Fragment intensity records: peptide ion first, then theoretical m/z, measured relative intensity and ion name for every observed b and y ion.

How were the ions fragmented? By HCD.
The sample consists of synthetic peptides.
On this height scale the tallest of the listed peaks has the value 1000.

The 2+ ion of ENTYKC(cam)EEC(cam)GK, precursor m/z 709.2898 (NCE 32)
147.113 | 220 (y1+); 204.134 | 310 (y2+); 244.093 | 250 (b2+); 345.140 | 380 (b3+); 364.165 | 480 (y3+); 493.208 | 220 (y4+); 537.223 | 160 (y8++); 587.747 | 270 (y9++);
622.250 | 190 (y5+); 644.768 | 200 (y10++); 782.281 | 1000 (y6+); 910.376 | 560 (y7+); 1073.439 | 620 (y8+); 1174.487 | 240 (y9+)

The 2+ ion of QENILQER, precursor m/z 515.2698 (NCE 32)
175.119 | 150 (y1+); 258.108 | 100 (b2+); 304.162 | 130 (y2+); 372.151 | 60 (b3+); 432.220 | 470 (y3+); 485.235 | 20 (b4+); 545.304 | 1000 (y4+); 658.388 | 210 (y5+);
772.431 | 540 (y6+); 901.474 | 110 (y7+)

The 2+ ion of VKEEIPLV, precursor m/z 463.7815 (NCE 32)
118.086 | 780 (y1+); 228.171 | 150 (b2+); 231.170 | 250 (y2+); 328.223 | 450 (y3+); 348.700 | 200 (b6++); 357.213 | 100 (b3+); 414.247 | 30 (y7++); 486.256 | 200 (b4+);
599.340 | 1000 (b5+); 696.393 | 430 (b6+); 809.477 | 290 (b7+)

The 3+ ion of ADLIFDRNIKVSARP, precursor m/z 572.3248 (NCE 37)
116.071 | 30 (y1+); 187.071 | 130 (b2+); 300.155 | 230 (b3+); 329.206 | 20 (y6++); 343.209 | 30 (y3+); 413.239 | 20 (b4+); 430.241 | 230 (y4+); 520.820 | 320 (y9++);
529.309 | 390 (y5+); 578.333 | 120 (y10++); 643.367 | 200 (b11++); 651.867 | 1000 (y11++); 657.404 | 170 (y6+); 708.410 | 620 (y12++); 764.952 | 250 (y13++); 770.488 | 30 (y7+);
822.465 | 150 (y14++); 831.436 | 10 (b7+); 884.531 | 50 (y8+); 945.479 | 60 (b8+); 1058.563 | 10 (b9+)

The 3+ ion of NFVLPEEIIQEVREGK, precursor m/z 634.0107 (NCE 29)
147.113 | 10 (y1+); 204.134 | 20 (y2+); 262.119 | 190 (b2+); 361.187 | 180 (b3+); 474.271 | 20 (b4+); 489.278 | 40 (y4+); 588.346 | 30 (y5+); 600.833 | 20 (y10++);
665.354 | 30 (y11++); 713.880 | 1000 (y12++); 717.389 | 40 (y6+); 770.422 | 590 (y13++); 819.957 | 290 (y14++); 845.448 | 80 (y7+); 893.491 | 20 (y15++); 958.532 | 80 (y8+);
1071.616 | 20 (y9+); 1200.658 | 20 (y10+); 1329.701 | 10 (y11+); 1426.754 | 20 (y12+)

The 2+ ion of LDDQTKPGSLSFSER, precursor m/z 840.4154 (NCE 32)
175.119 | 50 (y1+); 229.118 | 40 (b2+); 344.145 | 40 (b3+); 391.194 | 10 (y3+); 472.204 | 60 (b4+); 490.246 | 20 (y9++); 554.293 | 60 (y10++); 573.251 | 90 (b5+);
604.817 | 10 (y11++); 625.294 | 40 (y5+); 668.846 | 40 (y12++); 701.346 | 30 (b6+); 726.360 | 110 (y13++); 738.378 | 20 (y6+); 783.873 | 40 (y14++); 825.410 | 20 (y7+);
882.432 | 40 (y8+); 979.484 | 1000 (y9+); 1107.579 | 100 (y10+); 1208.627 | 70 (y11+)